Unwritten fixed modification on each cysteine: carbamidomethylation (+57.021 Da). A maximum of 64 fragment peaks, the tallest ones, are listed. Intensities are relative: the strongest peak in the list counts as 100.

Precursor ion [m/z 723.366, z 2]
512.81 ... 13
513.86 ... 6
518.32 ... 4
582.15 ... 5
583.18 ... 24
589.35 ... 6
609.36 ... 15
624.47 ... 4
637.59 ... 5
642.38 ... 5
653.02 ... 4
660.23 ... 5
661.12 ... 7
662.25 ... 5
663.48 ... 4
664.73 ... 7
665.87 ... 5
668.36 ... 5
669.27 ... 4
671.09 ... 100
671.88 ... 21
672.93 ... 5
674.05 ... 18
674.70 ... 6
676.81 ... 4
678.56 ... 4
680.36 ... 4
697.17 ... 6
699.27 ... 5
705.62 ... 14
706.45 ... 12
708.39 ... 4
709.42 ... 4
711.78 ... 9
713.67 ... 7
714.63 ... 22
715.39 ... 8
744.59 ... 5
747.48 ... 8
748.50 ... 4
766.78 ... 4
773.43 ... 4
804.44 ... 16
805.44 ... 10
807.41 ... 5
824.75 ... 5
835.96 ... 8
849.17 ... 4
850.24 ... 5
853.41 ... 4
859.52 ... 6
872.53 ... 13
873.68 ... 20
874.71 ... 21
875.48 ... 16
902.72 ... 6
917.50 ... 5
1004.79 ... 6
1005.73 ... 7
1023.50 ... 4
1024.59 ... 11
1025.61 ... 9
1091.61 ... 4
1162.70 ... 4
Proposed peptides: {"VPSASSLGSAAASGAGR": 0.99}
Modifications: none | Elemental formula: C58H100N20O23 | Calculated mass: 1444.7270 Da | Backbone bonds with an ion: 8 of 16 | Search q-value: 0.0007 | Taxon: Chlamydomonas reinhardtii | Neutral mass: 1444.717 Da
Marked peaks:
y(6) 518.32
y(7) 589.35
b(7)-H2O 624.47
y(16)^2 674.05
b(8) 699.27
precursor-H2O^2 714.63
y(9) 747.48
y(9) isotope 748.50
y(10) 804.44
y(10) isotope 805.44
y(11) 917.50
y(13) 1091.61
y(14) 1162.70

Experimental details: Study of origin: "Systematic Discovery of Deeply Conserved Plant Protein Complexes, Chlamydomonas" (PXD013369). Sample: Chlamydomonas reinhardtii. Recorded for this sample: run type: fraction series; strain: UTEX 2337 (cell wall-less); material: whole cells; extract: nuclear extract (CelLytic PN kit); method: size exclusion fractionation (BioSep-SEC-s4000), Orbitrap Fusion; fraction: 34. Digestion: trypsin. Fragment tolerance: 0.5 m/z.